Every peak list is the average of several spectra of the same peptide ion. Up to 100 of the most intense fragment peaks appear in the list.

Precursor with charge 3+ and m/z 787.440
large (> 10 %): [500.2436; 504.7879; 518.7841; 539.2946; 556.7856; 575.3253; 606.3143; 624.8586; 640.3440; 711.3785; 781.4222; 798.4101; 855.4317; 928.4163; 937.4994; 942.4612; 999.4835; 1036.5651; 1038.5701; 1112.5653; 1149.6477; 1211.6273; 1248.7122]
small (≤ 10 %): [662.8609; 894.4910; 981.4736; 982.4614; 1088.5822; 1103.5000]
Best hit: ALAPLREEGVLVLGSGSATHNLR (very high)
Share of listed intensity explained: 90%
Assigned peaks:
- 500.2436: y10++
- 518.7841: b10++
- 539.2946: y4+
- 556.7856: y11++
- 575.3253: b11++
- 606.3143: y12++
- 624.8586: b12++
- 640.3440: y5+
- 662.8609: y13++
- 711.3785: y6+
- 781.4222: parent-H2O+++
- 798.4101: y7+
- 855.4317: y8+
- 937.4994: b9+
- 942.4612: y9+
- 981.4736: y10-H2O+
- 982.4614: y10-NH3+
- 999.4835: y10+
- 1036.5651: b10+
- 1088.5822: y21++
- 1112.5653: y11+
- 1149.6477: b11+
- 1211.6273: y12+
- 1248.7122: b12+

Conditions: Taxonomy: Zea mays. The data were collected using CID fragmentation.